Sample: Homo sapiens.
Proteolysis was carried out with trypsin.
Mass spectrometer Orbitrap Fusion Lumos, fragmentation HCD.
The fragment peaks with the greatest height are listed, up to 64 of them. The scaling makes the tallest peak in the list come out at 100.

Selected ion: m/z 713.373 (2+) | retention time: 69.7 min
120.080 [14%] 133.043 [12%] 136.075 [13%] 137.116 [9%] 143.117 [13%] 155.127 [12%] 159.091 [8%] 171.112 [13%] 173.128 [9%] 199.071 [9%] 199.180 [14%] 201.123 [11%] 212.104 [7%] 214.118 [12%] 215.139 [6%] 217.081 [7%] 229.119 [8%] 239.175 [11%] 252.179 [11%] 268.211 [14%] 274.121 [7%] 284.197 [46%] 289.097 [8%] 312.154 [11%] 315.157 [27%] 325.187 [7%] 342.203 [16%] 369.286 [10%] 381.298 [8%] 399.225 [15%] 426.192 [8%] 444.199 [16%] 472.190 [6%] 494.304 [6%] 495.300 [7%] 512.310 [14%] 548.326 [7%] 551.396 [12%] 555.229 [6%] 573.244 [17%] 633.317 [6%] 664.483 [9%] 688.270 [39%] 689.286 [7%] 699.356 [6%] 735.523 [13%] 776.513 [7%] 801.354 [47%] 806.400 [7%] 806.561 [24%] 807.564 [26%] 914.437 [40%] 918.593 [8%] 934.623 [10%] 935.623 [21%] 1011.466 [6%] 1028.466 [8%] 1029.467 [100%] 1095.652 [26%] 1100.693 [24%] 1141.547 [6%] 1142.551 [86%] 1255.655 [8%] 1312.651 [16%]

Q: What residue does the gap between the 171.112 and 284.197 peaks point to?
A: The step is 113.085; leucine or isoleucine (L/I) has residue mass 113.084 and matches it.

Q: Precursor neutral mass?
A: Computed: 1424.731 Da. Method: (m/z − 1.00728) × 2.

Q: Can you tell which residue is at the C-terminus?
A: Lysine (K).

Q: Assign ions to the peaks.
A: 133.043 = imm. C(cam); 137.116 = y(1)-18; 143.117 = a(2); 155.127 = y(1); 171.112 = b(2); 201.123 = internal-LD-28; 229.119 = internal-LD; 284.197 = b(3); 315.157 = y(2); 342.203 = internal-ILD; 399.225 = internal-GILD; 426.192 = y(3)-18; 444.199 = y(3); 494.304 = b(5)-18; 512.310 = b(5); 555.229 = y(4)-18; 573.244 = y(4); 688.270 = y(5); 801.354 = y(6); 914.437 = y(7); 1011.466 = y(8)-18; 1029.467 = y(8); 1142.551 = y(9); 1312.651 = y(11)

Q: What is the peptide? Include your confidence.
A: LGILDLLDEEC[Carbamidomethyl]K[Label:13C(6)15N(2)]
Reliability: confident
Not ruled out: n/a